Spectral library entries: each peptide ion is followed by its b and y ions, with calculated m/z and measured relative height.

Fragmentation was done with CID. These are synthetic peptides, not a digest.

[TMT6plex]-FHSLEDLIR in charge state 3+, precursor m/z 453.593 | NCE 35
{175.119, 200} "y1"
{201.147, 60} "y3^2"
{257.652, 290} "b2^2"
{288.203, 90} "y2"
{301.168, 450} "b3^2"
{357.710, 150} "b4^2"
{377.239, 130} "b1"
{379.724, 50} "y6^2"
{401.287, 290} "y3"
{422.232, 340} "b5^2"
{423.240, 110} "y7^2"
{479.745, 260} "b6^2"
{491.769, 30} "y8^2"
{514.298, 410} "b2"
{516.314, 460} "y4"
{536.287, 140} "b7^2"
{592.829, 190} "b8^2"
{601.330, 170} "b3"
{645.357, 1000} "y5"
{714.414, 20} "b4"
{758.441, 170} "y6"
{845.473, 80} "y7"

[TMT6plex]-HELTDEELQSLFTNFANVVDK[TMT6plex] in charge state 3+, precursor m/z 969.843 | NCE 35
{376.276, 140} "y1"
{477.740, 10} "b6^2"
{491.303, 130} "y2"
{542.261, 30} "b7^2"
{590.371, 360} "y3"
{598.803, 20} "b8^2"
{609.356, 20} "b3"
{618.843, 20} "y9^2"
{662.833, 90} "b9^2"
{689.440, 100} "y4"
{692.377, 20} "y10^2"
{706.349, 70} "b10^2"
{710.403, 10} "b4"
{748.919, 30} "y11^2"
{762.891, 60} "b11^2"
{803.482, 240} "y5"
{825.430, 50} "b5"
{836.425, 170} "b12^2"
{856.464, 50} "y13^2"
{874.520, 260} "y6"
{886.949, 140} "b13^2"
{913.006, 30} "y14^2"
{943.970, 140} "b14^2"
{954.473, 30} "b6"
{1017.505, 510} "b15^2"
{1021.588, 90} "y7"
{1042.049, 20} "y16^2"
{1053.023, 400} "b16^2"
{1083.516, 20} "b7"
{1110.045, 260} "b17^2"
{1135.631, 120} "y8"
{1150.086, 20} "y18^2"
{1159.579, 1000} "b18^2"
{1196.600, 40} "b8"
{1209.113, 490} "b19^2"
{1236.679, 130} "y9"
{1266.626, 170} "b20^2"
{1324.658, 50} "b9"
{1383.747, 110} "y10"
{1411.690, 20} "b10"
{1496.831, 10} "y11"
{1524.774, 50} "b11"
{1583.863, 20} "y12"
{1671.843, 30} "b12"

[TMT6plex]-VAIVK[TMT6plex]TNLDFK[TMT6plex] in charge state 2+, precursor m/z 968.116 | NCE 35
{329.239, 90} "b1"
{376.276, 170} "y1"
{400.276, 190} "b2"
{485.347, 70} "b5^2"
{513.360, 210} "b3"
{523.344, 1000} "y2"
{592.892, 30} "b7^2"
{612.428, 140} "b4"
{638.371, 90} "y3"
{649.434, 30} "b8^2"
{662.405, 50} "y7^2"
{706.948, 360} "b9^2"
{711.940, 100} "y8^2"
{751.455, 70} "y4"
{768.482, 90} "y9^2"
{780.482, 80} "b10^2"
{804.000, 250} "y10^2"
{865.498, 130} "y5"
{969.686, 30} "b5"
{1070.734, 70} "b6"
{1184.777, 90} "b7"
{1297.861, 90} "b8"
{1323.804, 220} "y7"
{1412.888, 990} "b9"
{1422.872, 170} "y8"
{1535.956, 80} "y9"
{1559.956, 100} "b10"
{1606.993, 120} "y10"

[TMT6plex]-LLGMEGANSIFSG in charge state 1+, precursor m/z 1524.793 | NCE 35
{456.338, 144} "b2"
{513.360, 165} "b3"
{644.400, 268} "b4"
{773.443, 660} "b5"
{830.464, 340} "b6"
{901.501, 577} "b7"
{1012.440, 10} "y10"
{1015.544, 722} "b8"
{1102.576, 1000} "b9"
{1182.546, 21} "y12"
{1215.661, 907} "b10"
{1362.729, 835} "b11"
{1449.761, 660} "b12"

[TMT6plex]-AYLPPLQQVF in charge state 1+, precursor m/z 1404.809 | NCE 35
{464.271, 60} "b2"
{577.355, 200} "b3"
{674.407, 30} "b4"
{731.409, 20} "y6"
{828.461, 1000} "y7"
{884.544, 60} "b6"
{941.545, 80} "y8"
{1012.603, 220} "b7"
{1104.609, 20} "y9"
{1140.661, 240} "b8"
{1239.730, 450} "b9"

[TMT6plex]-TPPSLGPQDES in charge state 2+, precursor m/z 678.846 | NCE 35
{331.218, 934} "b1"
{350.119, 26} "y3"
{525.323, 26} "b3"
{575.231, 211} "y5"
{612.355, 461} "b4"
{632.252, 632} "y6"
{725.440, 882} "b5"
{745.336, 290} "y7"
{782.461, 316} "b6"
{929.421, 26} "y9"
{1007.572, 145} "b8"
{1026.474, 1000} "y10"
{1122.599, 66} "b9"

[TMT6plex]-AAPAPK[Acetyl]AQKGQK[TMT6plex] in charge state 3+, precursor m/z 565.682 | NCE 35
{188.642, 50} "y1^2"
{301.207, 60} "b1"
{345.229, 230} "y4^2"
{372.244, 230} "b2"
{376.276, 920} "y1"
{404.250, 330} "b6^2"
{409.258, 80} "y5^2"
{439.768, 100} "b7^2"
{444.777, 370} "y6^2"
{469.297, 90} "b3"
{503.798, 220} "b8^2"
{504.334, 420} "y2"
{529.830, 250} "y7^2"
{540.334, 930} "b4"
{561.356, 1000} "y3"
{578.356, 350} "y8^2"
{596.356, 370} "b10^2"
{613.875, 60} "y9^2"
{637.387, 20} "b5"
{660.385, 350} "b11^2"
{662.401, 280} "y10^2"
{689.451, 410} "y4"
{697.919, 160} "y11^2"
{807.493, 260} "b6"
{817.509, 160} "y5"
{878.530, 310} "b7"
{888.546, 200} "y6"
{1006.588, 250} "b8"
{1155.705, 10} "y8"

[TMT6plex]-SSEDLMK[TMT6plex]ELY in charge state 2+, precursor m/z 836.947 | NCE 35
{317.202, 30} "b1"
{404.234, 20} "b2"
{533.277, 50} "b3"
{625.347, 210} "b7^2"
{648.304, 420} "b4"
{689.868, 760} "b8^2"
{746.410, 1000} "b9^2"
{761.388, 60} "b5"
{781.466, 80} "y4"
{892.428, 60} "b6"
{912.506, 60} "y5"
{1025.590, 320} "y6"
{1140.617, 60} "y7"
{1269.660, 20} "y8"
{1356.692, 40} "y9"

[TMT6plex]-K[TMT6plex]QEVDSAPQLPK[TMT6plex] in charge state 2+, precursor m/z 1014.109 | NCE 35
{376.276, 80} "y1"
{473.328, 930} "y2"
{573.332, 20} "b6^2"
{586.413, 140} "y3"
{587.428, 140} "b1"
{608.851, 70} "b7^2"
{657.377, 20} "b8^2"
{714.471, 20} "y4"
{715.487, 70} "b2"
{721.406, 190} "b9^2"
{777.948, 100} "b10^2"
{811.524, 670} "y5"
{826.475, 20} "b11^2"
{844.529, 130} "b3"
{882.561, 70} "y6"
{943.598, 100} "b4"
{969.593, 700} "y7"
{1058.625, 1000} "b5"
{1084.620, 70} "y8"
{1145.657, 130} "b6"
{1183.688, 70} "y9"
{1216.694, 560} "b7"
{1312.731, 30} "y10"
{1313.747, 40} "b8"
{1440.790, 80} "y11"
{1441.805, 280} "b9"
{1554.889, 860} "b10"
{1651.942, 10} "b11"

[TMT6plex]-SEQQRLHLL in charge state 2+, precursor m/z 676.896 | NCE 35
{248.168, 20} "y4^2"
{317.202, 60} "b1"
{382.245, 60} "y3"
{429.735, 160} "b5^2"
{446.245, 170} "b2"
{486.277, 50} "b6^2"
{495.329, 100} "y4"
{554.807, 890} "b7^2"
{574.303, 100} "b3"
{611.349, 1000} "b8^2"
{651.430, 60} "y5"
{702.362, 60} "b4"
{779.489, 50} "y6"
{858.463, 90} "b5"
{907.547, 190} "y7"
{971.547, 80} "b6"
{1036.590, 70} "y8"
{1108.606, 30} "b7"

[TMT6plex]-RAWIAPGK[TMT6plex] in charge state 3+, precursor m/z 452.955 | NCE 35
{193.639, 30} "b1^2"
{229.158, 40} "b2^2"
{265.679, 440} "y3^2"
{301.197, 50} "y4^2"
{322.198, 160} "b3^2"
{357.739, 20} "y5^2"
{376.276, 240} "y1"
{378.740, 340} "b4^2"
{386.271, 30} "b1"
{414.258, 900} "b5^2"
{433.297, 470} "y2"
{457.308, 10} "b2"
{462.784, 40} "b6^2"
{486.297, 20} "y7^2"
{491.295, 40} "b7^2"
{530.350, 1000} "y3"
{601.387, 820} "y4"
{643.388, 50} "b3"
{714.471, 20} "y5"
{756.472, 110} "b4"
{827.509, 180} "b5"

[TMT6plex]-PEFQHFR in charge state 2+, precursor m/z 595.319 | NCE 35
{175.119, 170} "y1"
{322.187, 150} "y2"
{327.223, 30} "b1"
{367.690, 40} "y5^2"
{432.212, 120} "y6^2"
{434.729, 680} "b5^2"
{456.266, 860} "b2"
{459.246, 210} "y3"
{508.264, 390} "b6^2"
{603.334, 190} "b3"
{731.393, 1000} "b4"
{734.373, 960} "y5"
{863.416, 150} "y6"
{868.451, 740} "b5"
{1015.520, 740} "b6"

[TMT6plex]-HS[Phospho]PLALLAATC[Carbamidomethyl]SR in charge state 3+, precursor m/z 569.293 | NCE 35
{175.119, 10} "y1"
{262.151, 20} "y2"
{367.229, 10} "b1"
{372.686, 70} "b4^2"
{389.697, 30} "y7^2"
{408.204, 270} "b5^2"
{422.182, 120} "y3"
{446.239, 30} "y8^2"
{464.746, 730} "b6^2"
{481.758, 30} "y9^2"
{521.288, 540} "b7^2"
{523.229, 1000} "y4"
{534.227, 40} "b2"
{538.300, 40} "y10^2"
{556.807, 360} "b8^2"
{586.826, 20} "y11^2"
{592.326, 250} "b9^2"
{594.266, 320} "y5"
{642.849, 50} "b10^2"
{665.304, 380} "y6"
{670.326, 50} "y12^2"
{722.865, 20} "b11^2"
{744.364, 20} "b4"
{766.381, 50} "b12^2"
{778.388, 160} "y7"
{815.401, 80} "b5"
{891.472, 60} "y8"
{928.485, 50} "b6"
{962.509, 30} "y9"

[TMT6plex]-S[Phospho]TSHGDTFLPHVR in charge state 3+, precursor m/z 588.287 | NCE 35
{175.119, 30} "y1"
{254.653, 40} "y4^2"
{274.187, 30} "y2"
{311.195, 30} "y5^2"
{361.657, 100} "b4^2"
{384.729, 10} "y6^2"
{390.168, 70} "b5^2"
{397.169, 50} "b1"
{411.246, 40} "y3"
{435.253, 70} "y7^2"
{447.681, 300} "b6^2"
{492.767, 20} "y8^2"
{498.216, 200} "b2"
{508.299, 1000} "y4"
{521.277, 70} "y9^2"
{571.740, 250} "b8^2"
{621.383, 240} "y5"
{628.281, 350} "b9^2"
{633.323, 50} "y11^2"
{676.808, 20} "b10^2"
{683.847, 60} "y12^2"
{722.307, 60} "b4"
{745.337, 100} "b11^2"
{768.452, 240} "y6"
{779.329, 10} "b5"
{794.872, 90} "b12^2"
{869.499, 180} "y7"
{894.356, 30} "b6"
{984.526, 60} "y8"
{1041.548, 150} "y9"
{1255.556, 10} "b9"